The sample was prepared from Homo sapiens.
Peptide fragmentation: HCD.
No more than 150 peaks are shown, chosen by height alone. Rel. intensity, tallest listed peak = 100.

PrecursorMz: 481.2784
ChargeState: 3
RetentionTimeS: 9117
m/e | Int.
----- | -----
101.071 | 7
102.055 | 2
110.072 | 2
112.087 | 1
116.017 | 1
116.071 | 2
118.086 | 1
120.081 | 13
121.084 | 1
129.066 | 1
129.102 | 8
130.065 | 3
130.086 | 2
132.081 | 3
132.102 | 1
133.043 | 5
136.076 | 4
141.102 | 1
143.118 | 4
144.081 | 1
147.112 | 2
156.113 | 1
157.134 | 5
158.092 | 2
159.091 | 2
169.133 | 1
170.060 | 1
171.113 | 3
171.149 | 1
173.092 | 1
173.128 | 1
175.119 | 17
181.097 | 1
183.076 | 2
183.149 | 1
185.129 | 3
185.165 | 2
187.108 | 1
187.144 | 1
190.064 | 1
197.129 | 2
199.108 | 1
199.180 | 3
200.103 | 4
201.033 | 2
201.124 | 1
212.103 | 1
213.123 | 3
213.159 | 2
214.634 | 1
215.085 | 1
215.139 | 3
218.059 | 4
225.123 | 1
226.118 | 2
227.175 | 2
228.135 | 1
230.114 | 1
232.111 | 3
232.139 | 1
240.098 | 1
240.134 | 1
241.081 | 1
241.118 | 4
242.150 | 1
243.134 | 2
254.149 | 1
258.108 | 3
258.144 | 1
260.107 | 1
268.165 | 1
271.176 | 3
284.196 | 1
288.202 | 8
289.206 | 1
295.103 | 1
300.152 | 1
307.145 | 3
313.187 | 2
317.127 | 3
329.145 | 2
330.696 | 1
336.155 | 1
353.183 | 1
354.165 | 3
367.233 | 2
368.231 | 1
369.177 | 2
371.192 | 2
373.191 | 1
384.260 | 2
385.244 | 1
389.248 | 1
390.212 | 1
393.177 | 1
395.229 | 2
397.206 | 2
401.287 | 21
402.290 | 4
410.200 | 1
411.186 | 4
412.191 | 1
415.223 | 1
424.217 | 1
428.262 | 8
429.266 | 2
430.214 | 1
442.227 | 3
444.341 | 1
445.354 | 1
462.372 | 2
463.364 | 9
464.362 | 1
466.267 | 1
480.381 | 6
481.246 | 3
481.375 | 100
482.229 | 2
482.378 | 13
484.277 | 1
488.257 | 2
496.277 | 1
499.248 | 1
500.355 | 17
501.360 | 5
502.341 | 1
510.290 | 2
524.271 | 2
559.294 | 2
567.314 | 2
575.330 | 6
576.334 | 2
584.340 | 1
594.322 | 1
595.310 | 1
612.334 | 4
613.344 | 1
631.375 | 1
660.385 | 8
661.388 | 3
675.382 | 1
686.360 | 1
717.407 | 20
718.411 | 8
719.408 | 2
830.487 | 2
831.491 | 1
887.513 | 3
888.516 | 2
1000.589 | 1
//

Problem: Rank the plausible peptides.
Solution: LAQELGLGC(cam)VLIR, secure, 99%

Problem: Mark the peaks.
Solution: 175.119 y1, 288.202 y2, 401.287 y3, 500.355 y4, 660.385 y5, 330.696 y5^2, 717.407 y6, 830.487 y7, 887.513 y8, 1000.589 y9, 185.129 b2, 313.187 b3, 442.227 b4, 612.334 b6, 158.092 y1-17, 271.176 y2-17, 384.260 y3-17, 424.217 b4-18, 594.322 b6-18, 595.310 b6-17, 157.134 a2, 584.340 a6, 228.135 int. GLG, 284.196 int. LGL, 317.127 int. GC(cam)V, 329.145 int. AQE, 353.183 int. QEL-18, 371.192 int. QEL, 373.191 int. C(cam)VL, 430.214 int. LGC(cam)V, 101.071 imm Q, 102.055 imm E, 112.087 imm R-17, 133.043 imm C(cam), 289.206 y2 M+1, 402.290 y3 M+1, 501.360 y4 M+1, 661.388 y5 M+1, 718.411 y6 M+1, 719.408 y6 M+2, 831.491 y7 M+1, 888.516 y8 M+1

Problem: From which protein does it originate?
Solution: Adenine phosphoribosyltransferase (APRT, P07741), residues 75 to 87.